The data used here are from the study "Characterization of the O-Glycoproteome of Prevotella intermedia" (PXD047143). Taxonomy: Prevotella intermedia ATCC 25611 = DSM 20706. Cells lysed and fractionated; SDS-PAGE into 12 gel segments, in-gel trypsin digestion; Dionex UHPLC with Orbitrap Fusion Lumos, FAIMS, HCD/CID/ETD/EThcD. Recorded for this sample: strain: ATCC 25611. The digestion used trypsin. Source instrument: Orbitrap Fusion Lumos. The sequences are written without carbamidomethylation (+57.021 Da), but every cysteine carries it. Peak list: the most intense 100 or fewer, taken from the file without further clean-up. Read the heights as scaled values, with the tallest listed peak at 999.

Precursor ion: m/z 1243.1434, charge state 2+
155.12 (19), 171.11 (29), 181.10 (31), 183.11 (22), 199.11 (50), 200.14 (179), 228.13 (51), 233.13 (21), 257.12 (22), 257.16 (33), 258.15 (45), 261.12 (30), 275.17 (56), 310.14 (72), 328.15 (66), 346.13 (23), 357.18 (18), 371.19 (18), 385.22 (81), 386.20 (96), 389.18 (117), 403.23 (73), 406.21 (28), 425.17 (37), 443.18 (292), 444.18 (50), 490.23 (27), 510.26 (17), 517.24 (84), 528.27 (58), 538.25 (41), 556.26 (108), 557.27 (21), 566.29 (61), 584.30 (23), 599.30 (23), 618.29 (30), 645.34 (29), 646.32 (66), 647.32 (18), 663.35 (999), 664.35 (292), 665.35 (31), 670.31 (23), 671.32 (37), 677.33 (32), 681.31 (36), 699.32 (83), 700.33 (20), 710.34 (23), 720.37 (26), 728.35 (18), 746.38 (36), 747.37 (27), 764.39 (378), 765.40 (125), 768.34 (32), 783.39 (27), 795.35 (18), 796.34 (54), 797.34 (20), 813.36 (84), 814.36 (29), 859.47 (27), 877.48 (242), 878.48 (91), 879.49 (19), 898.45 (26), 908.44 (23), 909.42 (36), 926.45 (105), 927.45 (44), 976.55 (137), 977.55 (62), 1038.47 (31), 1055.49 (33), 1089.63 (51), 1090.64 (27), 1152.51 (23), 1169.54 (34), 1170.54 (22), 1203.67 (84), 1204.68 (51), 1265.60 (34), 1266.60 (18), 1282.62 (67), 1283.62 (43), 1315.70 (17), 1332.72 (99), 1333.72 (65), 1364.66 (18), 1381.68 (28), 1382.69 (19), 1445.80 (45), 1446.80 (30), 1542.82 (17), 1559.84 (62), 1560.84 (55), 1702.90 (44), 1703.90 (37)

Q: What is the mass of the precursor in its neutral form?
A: Multiplying (m/z − 1.00728) by 2 gives a neutral mass of 2484.272 Da.

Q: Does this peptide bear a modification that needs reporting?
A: Reportable modification: yes; methylation on E8.

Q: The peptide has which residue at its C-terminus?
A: K, that is, lysine.

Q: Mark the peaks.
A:
mz,ion
275.17,y2
403.23,y3
566.29,y4
663.35,y5
764.39,y6
877.48,y7
976.55,y8
1089.63,y9
1203.67,y10
1332.72,y11
1445.80,y12
1559.84,y13
1702.90,y14
228.13,b2
670.31,b6
783.39,b7
926.45,b8
1282.62,b11
257.16,y2-H2O
258.15,y2-NH3
385.22,y3-H2O
386.20,y3-NH3
646.32,y5-NH3
746.38,y6-H2O
747.37,y6-NH3
859.47,y7-H2O
1315.70,y11-NH3
1542.82,y13-NH3
538.25,b5-NH3
908.44,b8-H2O
909.42,b8-NH3
1265.60,b11-NH3
200.14,a2
898.45,a8
171.11,int PT-CO
181.10,int PT-H2O
199.11,int PT
233.13,int PY-CO
257.12,int QQ
261.12,int PY
310.14,int PTE-H2O
328.15,int PTE
346.13,int TED
357.18,int NLE
371.19,int LE[+14.0157]N
389.18,int PYQ
443.18,int PTED
490.23,int TPYQ
517.24,int PYQQ
556.26,int PTEDL
699.32,int PTEDLE[+14.0157]
444.18,int PTED iso1
557.27,int PTEDL iso1
647.32,y5-NH3 iso1
664.35,y5 iso1
665.35,y5 iso2
700.33,int PTEDLE[+14.0157] iso1
765.40,y6 iso1
878.48,y7 iso1
879.49,y7 iso2
927.45,b8 iso1
977.55,y8 iso1
1090.64,y9 iso1
1204.68,y10 iso1
1266.60,b11-NH3 iso1
1283.62,b11 iso1
1333.72,y11 iso1
1446.80,y12 iso1
1560.84,y13 iso1
1703.90,y14 iso1

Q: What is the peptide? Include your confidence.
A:
  NIPTEDLE[+14.0157]NLENLVLTPYQQK [90%]

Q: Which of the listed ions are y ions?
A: y2, y3, y4, y5, y6, y7, y8, y9, y10, y11, y12, y13 and y14.

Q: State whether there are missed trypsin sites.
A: None were missed.

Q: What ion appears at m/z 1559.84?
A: That's y13 at m/z 1559.84, in other words the last 13 residues (NLENLVLTPYQQK), charge 1+.

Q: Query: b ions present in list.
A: b2, b6, b7, b8 and b11.